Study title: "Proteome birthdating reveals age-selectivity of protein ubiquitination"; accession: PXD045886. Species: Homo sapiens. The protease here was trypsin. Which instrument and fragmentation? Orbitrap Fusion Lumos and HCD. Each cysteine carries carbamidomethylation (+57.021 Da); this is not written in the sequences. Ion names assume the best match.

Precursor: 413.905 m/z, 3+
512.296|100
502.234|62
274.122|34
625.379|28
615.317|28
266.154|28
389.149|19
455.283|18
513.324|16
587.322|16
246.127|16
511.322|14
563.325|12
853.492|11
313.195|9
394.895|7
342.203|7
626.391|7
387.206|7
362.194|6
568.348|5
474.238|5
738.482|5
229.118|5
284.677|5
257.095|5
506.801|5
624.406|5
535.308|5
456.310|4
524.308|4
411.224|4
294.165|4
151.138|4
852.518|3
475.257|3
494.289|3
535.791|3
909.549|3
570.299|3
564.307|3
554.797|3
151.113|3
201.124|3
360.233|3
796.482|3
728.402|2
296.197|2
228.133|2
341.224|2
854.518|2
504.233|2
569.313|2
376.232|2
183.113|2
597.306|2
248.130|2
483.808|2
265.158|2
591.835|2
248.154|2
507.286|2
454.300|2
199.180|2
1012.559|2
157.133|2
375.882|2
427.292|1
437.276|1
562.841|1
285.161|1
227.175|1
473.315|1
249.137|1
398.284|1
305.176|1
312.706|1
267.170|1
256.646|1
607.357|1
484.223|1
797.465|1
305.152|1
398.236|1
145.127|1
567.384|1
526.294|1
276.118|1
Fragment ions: no assignments
Peptide candidates: no peptide assigned